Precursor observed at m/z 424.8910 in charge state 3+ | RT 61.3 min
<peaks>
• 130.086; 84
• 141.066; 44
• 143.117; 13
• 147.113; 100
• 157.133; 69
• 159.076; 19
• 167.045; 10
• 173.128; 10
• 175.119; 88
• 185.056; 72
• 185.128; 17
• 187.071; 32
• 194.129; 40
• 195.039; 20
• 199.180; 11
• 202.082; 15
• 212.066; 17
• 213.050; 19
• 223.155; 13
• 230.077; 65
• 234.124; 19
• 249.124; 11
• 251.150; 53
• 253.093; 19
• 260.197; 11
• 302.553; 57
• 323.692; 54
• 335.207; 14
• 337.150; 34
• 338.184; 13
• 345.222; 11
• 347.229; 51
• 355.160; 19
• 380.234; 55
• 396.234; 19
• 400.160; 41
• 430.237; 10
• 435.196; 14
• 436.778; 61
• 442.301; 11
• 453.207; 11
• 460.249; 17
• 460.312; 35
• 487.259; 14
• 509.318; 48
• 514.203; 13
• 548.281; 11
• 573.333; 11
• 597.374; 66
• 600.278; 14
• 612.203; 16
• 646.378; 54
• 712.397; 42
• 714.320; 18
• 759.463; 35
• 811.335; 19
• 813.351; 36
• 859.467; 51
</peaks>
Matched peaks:
y1 +K	147.113
y2 +I	260.197
y3 +S	347.229
y4 +L	460.312
y5 +H	597.374
y6 +D	712.397
y7 +F	859.467
y7++	430.237
y8++ +N	487.259
b2 +LA	185.128
b7	813.351
y1-NH3	130.086
y4-H2O	442.301
a2	157.133
internal HLS	338.184
internal FDH	400.160
internal DHLS	453.207
internal NFDH	514.203
Candidate: LADNFDHLSIK
Confidence in the match: 0.99
Monoisotopic mass: 1271.6510 Da
Bond coverage: 9 of 10
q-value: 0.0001
Source protein: S-methyl-5-thioribose kinase (KK1_008044, A0A151U7P3)
Residues: 28-38
Observed mass: 1271.651 Da
Order not fixed by the main ion series: L1-A2

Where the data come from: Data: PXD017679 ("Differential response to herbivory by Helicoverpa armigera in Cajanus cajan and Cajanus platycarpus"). The sample comes from Cajanus cajan. Experimental condition: material: leaf. Proteins were cut into peptides with trypsin. Instrument of acquisition: Q Exactive HF.